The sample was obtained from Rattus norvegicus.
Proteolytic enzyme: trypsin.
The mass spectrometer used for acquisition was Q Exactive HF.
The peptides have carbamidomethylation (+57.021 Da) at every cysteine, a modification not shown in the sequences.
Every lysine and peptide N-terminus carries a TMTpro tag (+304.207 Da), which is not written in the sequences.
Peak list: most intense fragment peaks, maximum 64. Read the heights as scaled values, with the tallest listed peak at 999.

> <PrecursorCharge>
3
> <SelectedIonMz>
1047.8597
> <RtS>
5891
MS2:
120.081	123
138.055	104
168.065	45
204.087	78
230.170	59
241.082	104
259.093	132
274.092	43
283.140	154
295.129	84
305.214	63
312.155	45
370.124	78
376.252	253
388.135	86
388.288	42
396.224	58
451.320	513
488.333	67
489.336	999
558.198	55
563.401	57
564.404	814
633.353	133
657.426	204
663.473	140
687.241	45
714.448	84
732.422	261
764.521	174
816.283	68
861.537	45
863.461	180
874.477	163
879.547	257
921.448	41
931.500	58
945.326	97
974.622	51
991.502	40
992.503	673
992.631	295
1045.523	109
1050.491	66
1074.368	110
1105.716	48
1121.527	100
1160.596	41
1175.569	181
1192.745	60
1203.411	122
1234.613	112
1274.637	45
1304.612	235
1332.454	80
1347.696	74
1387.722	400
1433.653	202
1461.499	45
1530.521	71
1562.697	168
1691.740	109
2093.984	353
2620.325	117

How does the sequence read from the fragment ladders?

Charge 3+ and m/z 1047.8597 put the neutral mass of the precursor at 3140.557 Da.

y series, read from the C-terminus, beginning at water plus a proton (19.018):
y1 451.320: +432.302 = K(+304.21)
y2 564.404: +113.084 = L/I
y3 663.473: +99.069 = V
y4 764.521: +101.048 = T
y5 879.547: +115.026 = D
y6 992.631: +113.084 = L/I
y7 1105.716: +113.085 = L/I
y8 1192.745: +87.029 = S
Last y -> MH+ (whole peptide): 1948.82 = a gap that this step does not resolve

b series, N-terminal end first, starting from the mass of a proton (1.007):
b1 376.252: +375.245 = A with the terminal +304.21
b2 489.336: +113.084 = L/I
b4 657.426: +168.090 = maybe A + P; order not shown
b5 714.448: +57.022 = G
b6 874.477: +160.029 = C(+57.02)
b7 931.500: +57.023 = G
b9 1175.569: +244.069 = maybe D + E, or M(+15.99) + P; order not shown
b10 1304.612: +129.043 = E
b11 1433.653: +129.041 = E
b12 1562.697: +129.044 = E
b13 1691.740: +129.043 = E

b 1691.740 plus y 1192.745 differs from the neutral mass plus two protons by 258.09 = possibly E + E

Putting the steps together: AL[168.090]GCG[244.069]EEEE[258.09]SLLDTVLK. This is not a full sequence. Any L could be I.

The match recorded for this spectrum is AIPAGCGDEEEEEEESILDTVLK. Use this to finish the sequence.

168.090 = PA (calculated 168.090)
244.069 = DE (calculated 244.070)
258.09 = EE (calculated 258.085)
The whole peptide comes to 3140.557 Da, against 3140.557 measured.

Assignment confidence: 0.99
Fragment ions:
| m/z | ion |
|---|---|
| 241.082 | EE-H2O internal |
| 259.093 | EE internal |
| 305.214 | tag ion |
| 370.124 | EEE-H2O internal |
| 376.252 | b1 |
| 388.135 | EEE internal |
| 451.320 | y1 |
| 489.336 | b2 |
| 558.198 | PAGCGD internal |
| 564.404 | y2 |
| 657.426 | b4 |
| 663.473 | y3 |
| 714.448 | b5 |
| 764.521 | y4 |
| 861.537 | y5-H2O |
| 874.477 | b6 |
| 879.547 | y5 |
| 931.500 | b7 |
| 974.622 | y6-H2O |
| 992.631 | y6 |
| 1105.716 | y7 |
| 1175.569 | b9 |
| 1192.745 | y8 |
| 1304.612 | b10 |
| 1433.653 | b11 |
| 1562.697 | b12 |
| 1691.740 | b13 |